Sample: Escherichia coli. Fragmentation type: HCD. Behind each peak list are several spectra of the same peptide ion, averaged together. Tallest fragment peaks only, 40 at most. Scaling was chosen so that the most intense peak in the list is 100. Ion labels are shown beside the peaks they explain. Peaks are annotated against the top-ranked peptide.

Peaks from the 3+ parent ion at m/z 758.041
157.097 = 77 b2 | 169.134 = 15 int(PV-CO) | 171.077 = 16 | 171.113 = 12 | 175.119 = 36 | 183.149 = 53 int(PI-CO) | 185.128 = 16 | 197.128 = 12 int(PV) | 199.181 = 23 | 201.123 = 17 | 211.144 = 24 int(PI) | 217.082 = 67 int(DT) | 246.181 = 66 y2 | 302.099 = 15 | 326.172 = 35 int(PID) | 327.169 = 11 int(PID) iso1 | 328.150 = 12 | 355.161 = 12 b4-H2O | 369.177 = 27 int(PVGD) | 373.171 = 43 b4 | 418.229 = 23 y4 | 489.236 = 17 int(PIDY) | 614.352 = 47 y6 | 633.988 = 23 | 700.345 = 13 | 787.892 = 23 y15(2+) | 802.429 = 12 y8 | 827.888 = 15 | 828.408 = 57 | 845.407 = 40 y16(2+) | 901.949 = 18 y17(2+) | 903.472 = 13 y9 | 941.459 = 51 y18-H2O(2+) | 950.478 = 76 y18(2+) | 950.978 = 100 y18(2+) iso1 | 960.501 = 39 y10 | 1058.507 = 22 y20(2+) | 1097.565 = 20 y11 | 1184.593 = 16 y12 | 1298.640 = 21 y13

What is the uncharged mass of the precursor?
The calculation (m/z − 1.00728) × 3 returns 2271.101 Da.

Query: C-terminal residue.
K = lysine.

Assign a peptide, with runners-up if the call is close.
GVDTPIDYLNSHGTSTPVGDVK
Confidence: very strong, 99%
Other candidates: none in contention

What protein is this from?
3-oxoacyl-[acyl-carrier-protein] synthase 1 (fabB, P0A953), residues 287 to 308.

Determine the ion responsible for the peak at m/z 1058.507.
The annotation at m/z 1058.507 is y20(2+), which stands for the last 20 residues (DTPIDYLNSHGTSTPVGDVK), charge 2+.

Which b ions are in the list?
b2 and b4.